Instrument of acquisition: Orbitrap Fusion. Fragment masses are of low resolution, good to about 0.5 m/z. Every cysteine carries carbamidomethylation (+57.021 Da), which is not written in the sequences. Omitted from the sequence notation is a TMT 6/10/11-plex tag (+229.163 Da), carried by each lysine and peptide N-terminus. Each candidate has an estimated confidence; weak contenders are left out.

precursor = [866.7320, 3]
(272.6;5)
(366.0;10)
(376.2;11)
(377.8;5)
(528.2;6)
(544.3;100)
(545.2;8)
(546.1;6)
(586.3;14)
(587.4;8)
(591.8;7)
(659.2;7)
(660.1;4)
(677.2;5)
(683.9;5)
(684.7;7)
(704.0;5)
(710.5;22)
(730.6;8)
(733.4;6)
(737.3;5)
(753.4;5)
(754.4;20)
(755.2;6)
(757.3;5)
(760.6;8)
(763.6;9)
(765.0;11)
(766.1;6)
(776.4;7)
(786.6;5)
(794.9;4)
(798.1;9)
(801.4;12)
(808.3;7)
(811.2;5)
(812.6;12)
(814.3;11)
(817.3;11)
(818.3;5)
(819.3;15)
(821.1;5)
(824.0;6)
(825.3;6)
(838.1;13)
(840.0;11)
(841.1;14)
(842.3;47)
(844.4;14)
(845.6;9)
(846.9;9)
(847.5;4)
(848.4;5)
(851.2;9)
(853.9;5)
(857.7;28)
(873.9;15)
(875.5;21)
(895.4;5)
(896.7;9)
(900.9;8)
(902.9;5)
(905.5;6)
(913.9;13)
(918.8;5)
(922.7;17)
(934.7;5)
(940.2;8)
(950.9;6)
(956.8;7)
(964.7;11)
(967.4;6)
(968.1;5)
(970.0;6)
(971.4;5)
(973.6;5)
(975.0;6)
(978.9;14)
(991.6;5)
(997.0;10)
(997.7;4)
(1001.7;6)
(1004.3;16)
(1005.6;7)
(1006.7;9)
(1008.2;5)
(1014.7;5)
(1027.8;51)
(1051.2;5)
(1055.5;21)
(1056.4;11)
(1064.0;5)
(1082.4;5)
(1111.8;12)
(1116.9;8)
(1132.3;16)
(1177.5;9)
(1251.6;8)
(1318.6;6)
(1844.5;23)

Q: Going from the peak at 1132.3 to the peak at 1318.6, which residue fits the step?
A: The difference is 186.3, which corresponds to tryptophan (W), residue mass 186.1.

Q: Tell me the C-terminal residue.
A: Lysine (K)

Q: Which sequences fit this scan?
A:
* AADCEVEQWDS(ph)DEPIPAK: 99%

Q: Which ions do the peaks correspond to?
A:
272.6  y3++
376.2  y1
377.8  y5++
544.3  y3
545.2  y3 13C
591.8  y9-H3PO4++
684.7  y10-H3PO4++
737.3  y5-NH3
754.4  y5
755.2  y5 13C
776.4  b5
798.1  y11++
873.9  b13-H3PO4++
875.5  b6
913.9  b13-H2O++
922.7  b13++ or b14-H3PO4++
971.4  b14++
978.9  b15-H3PO4++
1004.3  b7
1027.8  b15++
1111.8  b17++
1132.3  b8
1318.6  b9
1844.5  b13

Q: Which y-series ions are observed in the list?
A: y1, y3, y5 and y11.